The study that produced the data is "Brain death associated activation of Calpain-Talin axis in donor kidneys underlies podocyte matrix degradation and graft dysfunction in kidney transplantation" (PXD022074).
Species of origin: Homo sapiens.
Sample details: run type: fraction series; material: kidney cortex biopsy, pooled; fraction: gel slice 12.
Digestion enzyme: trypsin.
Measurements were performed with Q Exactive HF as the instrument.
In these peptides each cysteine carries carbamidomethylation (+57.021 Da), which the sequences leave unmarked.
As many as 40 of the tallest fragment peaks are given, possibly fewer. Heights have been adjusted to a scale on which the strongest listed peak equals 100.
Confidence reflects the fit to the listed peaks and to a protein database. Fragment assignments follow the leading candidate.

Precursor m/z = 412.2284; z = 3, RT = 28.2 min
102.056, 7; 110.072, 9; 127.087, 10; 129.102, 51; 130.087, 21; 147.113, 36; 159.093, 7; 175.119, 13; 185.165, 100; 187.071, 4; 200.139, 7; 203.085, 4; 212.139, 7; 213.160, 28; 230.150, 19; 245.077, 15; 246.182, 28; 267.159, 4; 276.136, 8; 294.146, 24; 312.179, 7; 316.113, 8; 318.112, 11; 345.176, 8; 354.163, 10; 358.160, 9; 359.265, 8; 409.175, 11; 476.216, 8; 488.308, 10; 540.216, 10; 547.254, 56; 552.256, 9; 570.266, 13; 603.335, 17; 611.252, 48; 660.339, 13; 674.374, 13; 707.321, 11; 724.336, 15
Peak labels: y1 +K at 147.113, y2 +V at 246.182, y3 +I at 359.265, y4 +E at 488.308, y5 +D at 603.335, y6 +A at 674.374, y1-H2O at 129.102, y1-NH3 at 130.087, imm E at 102.056
Hits:
  IKM(ox)ATADEIVK [0.99]
Theoretical neutral mass: 1233.6639 Da
Precursor mass error: -0.4 ppm
Matched intensity: 27%
Bond coverage: 6 of 10
Source protein: Triokinase/FMN cyclase (TKFC, Q3LXA3)
Residues: 229-239
Species: Homo sapiens
Order taken from the database: I1-T5